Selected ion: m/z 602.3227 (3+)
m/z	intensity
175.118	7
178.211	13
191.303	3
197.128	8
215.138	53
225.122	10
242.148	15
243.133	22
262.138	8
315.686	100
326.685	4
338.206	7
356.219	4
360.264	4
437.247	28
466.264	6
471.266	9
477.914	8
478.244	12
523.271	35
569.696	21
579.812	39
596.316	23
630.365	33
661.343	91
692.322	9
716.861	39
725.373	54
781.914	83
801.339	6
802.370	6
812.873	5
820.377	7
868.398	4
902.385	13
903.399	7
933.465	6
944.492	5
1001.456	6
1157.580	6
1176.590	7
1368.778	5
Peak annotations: {"175.118": "y1", "630.365": "y5", "315.686": "y5^2+", "437.247": "y7^2+", "523.271": "y9^2+", "579.812": "y10^2+", "661.343": "y11^2+", "725.373": "y12^2+", "781.914": "y13^2+", "243.133": "b2", "356.219": "b3", "716.861": "y12-NH3^2+", "225.122": "b2-H2O", "338.206": "b3-H2O", "466.264": "b4-H2O", "1157.580": "b10-H2O", "215.138": "a2", "596.316": "prec-H2O^3+", "242.148": "internal-IQ"}
Best candidate: EIIQYIGDKDPTTRR
How sure: 99%
Also possible: none
Monoisotopic mass: 1803.9479 Da
Precursor error: -0.9 ppm
Explained intensity: 79%
Bond coverage: 8 of 14
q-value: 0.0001
Neutral mass: 1803.946 Da
Stretches of unproven order: E1-I2, G7-D8, K9-D10, P11-R14

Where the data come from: Protease for the digest: trypsin. Mass spectrometer: Orbitrap Fusion Lumos. Fragmentation method: HCD.